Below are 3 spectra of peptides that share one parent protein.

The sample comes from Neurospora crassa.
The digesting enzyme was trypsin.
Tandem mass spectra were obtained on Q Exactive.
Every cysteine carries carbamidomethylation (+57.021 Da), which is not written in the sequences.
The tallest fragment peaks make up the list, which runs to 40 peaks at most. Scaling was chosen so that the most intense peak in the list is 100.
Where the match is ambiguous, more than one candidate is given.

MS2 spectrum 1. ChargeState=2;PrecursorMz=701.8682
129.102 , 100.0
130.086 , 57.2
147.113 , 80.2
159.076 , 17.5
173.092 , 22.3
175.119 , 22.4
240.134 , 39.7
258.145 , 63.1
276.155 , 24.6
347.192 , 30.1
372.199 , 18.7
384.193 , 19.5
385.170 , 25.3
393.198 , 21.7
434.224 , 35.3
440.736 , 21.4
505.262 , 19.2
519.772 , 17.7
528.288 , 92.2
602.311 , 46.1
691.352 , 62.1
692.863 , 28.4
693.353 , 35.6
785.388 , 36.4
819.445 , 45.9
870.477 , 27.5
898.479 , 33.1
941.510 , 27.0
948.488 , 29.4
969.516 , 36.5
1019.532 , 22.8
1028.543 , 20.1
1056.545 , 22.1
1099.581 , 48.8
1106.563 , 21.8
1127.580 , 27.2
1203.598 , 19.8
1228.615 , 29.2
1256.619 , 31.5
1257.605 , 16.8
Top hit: QSRPQSTIASAEK
Posterior probability: 99%
Fragment annotation:
129.102 , 100.0 y1-H2O
130.086 , 57.2 y1-NH3
147.113 , 80.2 y1
159.076 , 17.5 internal AS
173.092 , 22.3 ?
175.119 , 22.4 ?
240.134 , 39.7 ?
258.145 , 63.1 y2-H2O
276.155 , 24.6 y2
347.192 , 30.1 y3
372.199 , 18.7 b3
384.193 , 19.5 b7-H2O++
385.170 , 25.3 ?
393.198 , 21.7 b7++
434.224 , 35.3 y4
440.736 , 21.4 b8-H2O++
505.262 , 19.2 y5
519.772 , 17.7 b10-H2O++
528.288 , 92.2 ?
602.311 , 46.1 ?
691.352 , 62.1 ?
692.863 , 28.4 p-H2O++
693.353 , 35.6 p-NH3++
785.388 , 36.4 b7
819.445 , 45.9 ?
870.477 , 27.5 a8
898.479 , 33.1 b8
941.510 , 27.0 a9
948.488 , 29.4 ?
969.516 , 36.5 b9
1019.532 , 22.8 ?
1028.543 , 20.1 a10
1056.545 , 22.1 b10
1099.581 , 48.8 a11
1106.563 , 21.8 ?
1127.580 , 27.2 b11
1203.598 , 19.8 ?
1228.615 , 29.2 ?
1256.619 , 31.5 b12
1257.605 , 16.8 ?

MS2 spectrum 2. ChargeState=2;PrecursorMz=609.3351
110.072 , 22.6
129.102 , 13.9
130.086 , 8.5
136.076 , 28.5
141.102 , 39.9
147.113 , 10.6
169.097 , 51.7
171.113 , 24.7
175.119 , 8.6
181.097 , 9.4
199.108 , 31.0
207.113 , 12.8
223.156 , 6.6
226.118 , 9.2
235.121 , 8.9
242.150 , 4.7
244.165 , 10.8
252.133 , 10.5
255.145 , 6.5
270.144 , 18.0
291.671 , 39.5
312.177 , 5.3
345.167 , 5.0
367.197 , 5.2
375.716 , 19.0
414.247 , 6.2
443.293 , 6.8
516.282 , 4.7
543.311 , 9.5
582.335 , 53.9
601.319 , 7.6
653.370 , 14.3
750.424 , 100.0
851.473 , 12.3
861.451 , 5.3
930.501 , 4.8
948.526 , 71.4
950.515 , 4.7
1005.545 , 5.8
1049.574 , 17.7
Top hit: APTPTPAPAAAPR
Posterior probability: 99%
Fragment annotation:
110.072 , 22.6 ?
129.102 , 13.9 ?
130.086 , 8.5 ?
136.076 , 28.5 ?
141.102 , 39.9 a2
147.113 , 10.6 ?
169.097 , 51.7 b2
171.113 , 24.7 internal PT-CO
175.119 , 8.6 y1
181.097 , 9.4 internal PT-H2O
199.108 , 31.0 internal PT
207.113 , 12.8 ?
223.156 , 6.6 ?
226.118 , 9.2 ?
235.121 , 8.9 ?
242.150 , 4.7 a3
244.165 , 10.8 ?
252.133 , 10.5 b3-H2O
255.145 , 6.5 y2-NH3
270.144 , 18.0 b3
291.671 , 39.5 y6++
312.177 , 5.3 ?
345.167 , 5.0 ?
367.197 , 5.2 b4
375.716 , 19.0 y8++
414.247 , 6.2 y4
443.293 , 6.8 ?
516.282 , 4.7 y11-H2O++
543.311 , 9.5 ?
582.335 , 53.9 y6
601.319 , 7.6 ?
653.370 , 14.3 y7
750.424 , 100.0 y8
851.473 , 12.3 y9
861.451 , 5.3 ?
930.501 , 4.8 ?
948.526 , 71.4 y10
950.515 , 4.7 ?
1005.545 , 5.8 ?
1049.574 , 17.7 y11

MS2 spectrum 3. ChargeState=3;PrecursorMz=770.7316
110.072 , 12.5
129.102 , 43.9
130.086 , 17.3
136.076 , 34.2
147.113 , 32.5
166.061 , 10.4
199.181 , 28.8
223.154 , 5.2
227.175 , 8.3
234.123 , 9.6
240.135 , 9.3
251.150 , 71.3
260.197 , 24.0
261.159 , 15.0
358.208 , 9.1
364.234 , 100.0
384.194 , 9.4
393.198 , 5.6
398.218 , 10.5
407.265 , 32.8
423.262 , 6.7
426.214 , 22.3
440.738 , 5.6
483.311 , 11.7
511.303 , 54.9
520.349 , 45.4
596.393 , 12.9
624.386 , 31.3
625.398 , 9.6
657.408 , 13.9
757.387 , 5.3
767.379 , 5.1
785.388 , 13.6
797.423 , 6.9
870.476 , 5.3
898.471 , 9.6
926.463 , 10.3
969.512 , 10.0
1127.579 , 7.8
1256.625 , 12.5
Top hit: QSRPQSTIASAEKETAMAYIK
Posterior probability: 99%
Fragment annotation:
110.072 , 12.5 ?
129.102 , 43.9 y1-H2O
130.086 , 17.3 y1-NH3
136.076 , 34.2 immonium Y
147.113 , 32.5 y1
166.061 , 10.4 ?
199.181 , 28.8 ?
223.154 , 5.2 ?
227.175 , 8.3 ?
234.123 , 9.6 ?
240.135 , 9.3 ?
251.150 , 71.3 ?
260.197 , 24.0 y2
261.159 , 15.0 ?
358.208 , 9.1 ?
364.234 , 100.0 ?
384.194 , 9.4 b7-H2O++
393.198 , 5.6 b7++
398.218 , 10.5 ?
407.265 , 32.8 ?
423.262 , 6.7 y3
426.214 , 22.3 ?
440.738 , 5.6 b8-H2O++
483.311 , 11.7 ?
511.303 , 54.9 ?
520.349 , 45.4 ?
596.393 , 12.9 ?
624.386 , 31.3 ?
625.398 , 9.6 ?
657.408 , 13.9 ?
757.387 , 5.3 b14++
767.379 , 5.1 b7-H2O
785.388 , 13.6 b7
797.423 , 6.9 y7
870.476 , 5.3 a8
898.471 , 9.6 b8
926.463 , 10.3 y8
969.512 , 10.0 b9
1127.579 , 7.8 b11
1256.625 , 12.5 b12

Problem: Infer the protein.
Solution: NTF2 and RRM domain-containing protein (NCU07574, Q7S118).

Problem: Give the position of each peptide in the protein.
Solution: APTPTPAPAAAPR (277-289), QSRPQSTIASAEK (377-389), QSRPQSTIASAEKETAMAYIK (377-397).

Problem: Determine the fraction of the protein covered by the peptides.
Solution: 34 of 527 residues covered (6%).